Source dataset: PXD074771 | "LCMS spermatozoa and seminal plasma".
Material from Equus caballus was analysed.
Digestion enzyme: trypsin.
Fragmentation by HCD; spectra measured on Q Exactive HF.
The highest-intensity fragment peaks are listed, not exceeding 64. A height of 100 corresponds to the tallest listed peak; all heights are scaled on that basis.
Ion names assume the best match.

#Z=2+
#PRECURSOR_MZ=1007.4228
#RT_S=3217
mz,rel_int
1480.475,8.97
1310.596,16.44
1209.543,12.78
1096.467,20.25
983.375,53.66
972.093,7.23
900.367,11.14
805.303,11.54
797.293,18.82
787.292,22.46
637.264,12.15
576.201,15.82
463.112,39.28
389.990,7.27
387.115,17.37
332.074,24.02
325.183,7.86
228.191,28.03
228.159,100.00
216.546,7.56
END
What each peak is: 637.264 y5; 797.293 y6 +C[+57.0215]; 983.375 y7 +W; 1096.467 y8 +I; 1209.543 y9 +L; 1310.596 y10 +T; 332.074 b3 +C[+39.9949]GM; 463.112 b4 +M; 576.201 b5 +L; 805.303 b7 +QT; 787.292 b7-H2O
First choice: C[+39.9949]GMMLQTLIWC[+57.0215]SNC[+57.0215]EK - 0.70